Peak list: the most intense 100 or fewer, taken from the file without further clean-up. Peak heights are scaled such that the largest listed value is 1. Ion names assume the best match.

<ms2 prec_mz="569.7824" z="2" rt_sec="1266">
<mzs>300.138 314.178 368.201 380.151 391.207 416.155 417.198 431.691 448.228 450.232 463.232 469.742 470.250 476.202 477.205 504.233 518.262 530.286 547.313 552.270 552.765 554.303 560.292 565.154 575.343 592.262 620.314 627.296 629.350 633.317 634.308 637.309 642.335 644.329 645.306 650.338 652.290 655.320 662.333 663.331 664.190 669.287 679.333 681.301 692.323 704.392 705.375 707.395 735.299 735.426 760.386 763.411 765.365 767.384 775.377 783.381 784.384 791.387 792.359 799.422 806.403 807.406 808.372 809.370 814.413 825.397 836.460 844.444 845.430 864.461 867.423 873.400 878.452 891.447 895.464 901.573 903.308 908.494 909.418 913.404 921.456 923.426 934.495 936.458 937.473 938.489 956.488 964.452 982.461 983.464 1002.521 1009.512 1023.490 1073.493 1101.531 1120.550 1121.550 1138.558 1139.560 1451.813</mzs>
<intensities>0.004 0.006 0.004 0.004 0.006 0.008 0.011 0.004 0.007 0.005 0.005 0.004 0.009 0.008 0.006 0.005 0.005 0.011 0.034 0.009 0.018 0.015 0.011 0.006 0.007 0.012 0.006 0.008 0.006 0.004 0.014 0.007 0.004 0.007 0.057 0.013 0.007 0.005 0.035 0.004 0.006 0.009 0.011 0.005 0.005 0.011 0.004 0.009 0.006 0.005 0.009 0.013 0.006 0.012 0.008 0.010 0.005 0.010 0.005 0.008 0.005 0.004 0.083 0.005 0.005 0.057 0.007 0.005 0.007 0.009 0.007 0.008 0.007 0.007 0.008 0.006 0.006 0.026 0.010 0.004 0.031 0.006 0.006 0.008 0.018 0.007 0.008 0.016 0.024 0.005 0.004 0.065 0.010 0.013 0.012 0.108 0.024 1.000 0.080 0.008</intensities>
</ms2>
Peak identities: y4 = 547.313 | y5 = 662.333 | y6 = 825.397 | y7 = 938.489 | y7++ = 469.742 | y8 = 1009.512 | b3 = 314.178 | b5 = 592.262 | b7 = 808.372 | b8 = 964.452 | y3-NH3 = 417.198 | y4-NH3 = 530.286 | y5-H2O = 644.329 | y5-NH3 = 645.306 | y7-NH3 = 921.456 | a8 = 936.458 | p = 1138.558 | y5 iso1 = 663.331 | b7 iso1 = 809.370 | p iso1 = 1139.560
Top candidate: EAIYDICRR
Confidence: confident, 99%
Mods: none
Elemental formula: C48H79N15O15S
Monoisotopic mass: 1137.5601 Da
Mass error: -8.6 ppm
Backbone bonds with an ion: 7 of 8
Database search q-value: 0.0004

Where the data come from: The sample under study is from Homo sapiens. Conditions of this sample: material: pleural effusion cells; clinical group: epithelioid malignant pleural mesothelioma; extract: HLA class I peptides (W6/32 immunoprecipitation). Proteolytic digestion was not part of the sample preparation. Acquired on Bruker Daltonics timsTOF series.